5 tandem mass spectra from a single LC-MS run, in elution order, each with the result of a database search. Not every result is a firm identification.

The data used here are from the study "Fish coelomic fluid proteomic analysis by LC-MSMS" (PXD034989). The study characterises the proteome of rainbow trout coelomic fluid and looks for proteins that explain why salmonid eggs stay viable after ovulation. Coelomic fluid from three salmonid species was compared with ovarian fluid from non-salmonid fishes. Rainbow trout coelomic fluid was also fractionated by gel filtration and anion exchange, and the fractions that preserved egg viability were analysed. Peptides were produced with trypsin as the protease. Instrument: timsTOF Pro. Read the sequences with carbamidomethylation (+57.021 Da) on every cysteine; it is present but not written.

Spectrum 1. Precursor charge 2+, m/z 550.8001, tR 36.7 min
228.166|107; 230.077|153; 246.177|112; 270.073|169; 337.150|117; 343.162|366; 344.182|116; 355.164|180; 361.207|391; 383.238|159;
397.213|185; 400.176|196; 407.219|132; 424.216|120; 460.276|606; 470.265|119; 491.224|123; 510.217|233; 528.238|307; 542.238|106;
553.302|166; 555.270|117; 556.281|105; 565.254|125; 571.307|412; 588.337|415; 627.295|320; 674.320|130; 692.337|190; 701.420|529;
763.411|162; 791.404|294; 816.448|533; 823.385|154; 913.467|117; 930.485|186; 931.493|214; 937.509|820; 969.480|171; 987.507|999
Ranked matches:
1. LGNDLQVDVK, 99%
Peaks accounted for: 987.507 -> y9, 460.276 -> y4, 816.448 -> y7, 701.420 -> y6, 588.337 -> y5, 571.307 -> y5-NH3, 361.207 -> y3, 343.162 -> int NDL, 931.493 -> y8+i, 400.176 -> b4, 930.485 -> y8, 230.077 -> int ND, 913.467 -> y8-NH3, 344.182 -> y3-NH3, 246.177 -> y2

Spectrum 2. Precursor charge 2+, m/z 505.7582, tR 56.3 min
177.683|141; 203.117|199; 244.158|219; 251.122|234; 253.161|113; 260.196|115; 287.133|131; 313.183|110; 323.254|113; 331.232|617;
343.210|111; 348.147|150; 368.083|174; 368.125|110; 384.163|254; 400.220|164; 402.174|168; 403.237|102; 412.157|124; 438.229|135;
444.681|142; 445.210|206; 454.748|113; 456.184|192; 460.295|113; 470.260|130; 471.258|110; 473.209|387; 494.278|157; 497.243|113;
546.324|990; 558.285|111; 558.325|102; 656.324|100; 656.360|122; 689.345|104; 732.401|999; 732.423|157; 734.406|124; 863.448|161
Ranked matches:
1. FMWSQALK, 90%
Peaks accounted for: 732.401 -> y6, 546.324 -> y5, 331.232 -> y3, 473.209 -> int WSQA, 384.163 -> int WSQ-H2O, 251.122 -> a2, 402.174 -> int WSQ, 400.220 -> int SQAL, 863.448 -> y7, 287.133 -> int SQA, 260.196 -> y2, 497.243 -> parent-NH3²⁺, 313.183 -> int QAL

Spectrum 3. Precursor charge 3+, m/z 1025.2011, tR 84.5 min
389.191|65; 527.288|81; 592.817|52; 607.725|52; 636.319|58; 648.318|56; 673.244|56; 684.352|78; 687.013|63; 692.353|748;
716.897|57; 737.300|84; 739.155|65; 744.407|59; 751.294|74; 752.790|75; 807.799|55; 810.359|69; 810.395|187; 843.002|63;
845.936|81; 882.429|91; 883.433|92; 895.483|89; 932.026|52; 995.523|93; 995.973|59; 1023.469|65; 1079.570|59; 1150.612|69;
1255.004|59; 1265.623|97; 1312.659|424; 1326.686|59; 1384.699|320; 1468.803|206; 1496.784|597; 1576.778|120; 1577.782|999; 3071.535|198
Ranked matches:
1. QRPTGDNIIGIM(+15.99)ALPPVAYEEVQGITM(+15.99)K, 90%
Peaks accounted for: 1577.782 -> y14, 692.353 -> b13²⁺, 1496.784 -> b14, 1312.659 -> b12, 995.523 -> b9, 895.483 -> b17²⁺, 648.318 -> b12-NH3²⁺

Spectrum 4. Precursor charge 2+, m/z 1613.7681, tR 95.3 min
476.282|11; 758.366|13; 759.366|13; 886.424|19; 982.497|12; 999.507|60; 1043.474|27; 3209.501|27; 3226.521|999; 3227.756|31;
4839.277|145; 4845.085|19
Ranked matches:
1. DSTQNLVQLPM(+15.99)TTDSFLYLGAEYM(+15.99)STIR, 60%
2. something else, 40%
Peaks accounted for: 3226.521 -> parent, 999.507 -> b9, 1043.474 -> y9, 886.424 -> b8, 758.366 -> b7, 476.282 -> y4

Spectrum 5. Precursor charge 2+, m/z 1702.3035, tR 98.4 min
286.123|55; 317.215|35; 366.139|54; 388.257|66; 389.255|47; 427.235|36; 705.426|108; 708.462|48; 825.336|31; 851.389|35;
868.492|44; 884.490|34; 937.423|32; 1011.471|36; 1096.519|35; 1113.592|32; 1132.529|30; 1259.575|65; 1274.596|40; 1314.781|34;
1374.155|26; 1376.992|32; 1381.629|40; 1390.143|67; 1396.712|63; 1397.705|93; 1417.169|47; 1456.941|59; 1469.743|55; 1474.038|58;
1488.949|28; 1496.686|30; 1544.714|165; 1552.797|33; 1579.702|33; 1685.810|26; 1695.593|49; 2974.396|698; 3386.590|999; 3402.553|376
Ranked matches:
1. CGLVPVMVEQYDAVQCSAPGEASSYFAVAVAK, 90%
Peaks accounted for: 2974.396 -> y28, 1544.714 -> b14-NH3, 705.426 -> y7, 1397.705 -> y14+i, 388.257 -> y4, 1259.575 -> b11-NH3, 1396.712 -> y14, 868.492 -> y8, 1274.596 -> y24²⁺, 427.235 -> int VPVM, 317.215 -> y3, 1096.519 -> b10-NH3, 1113.592 -> y11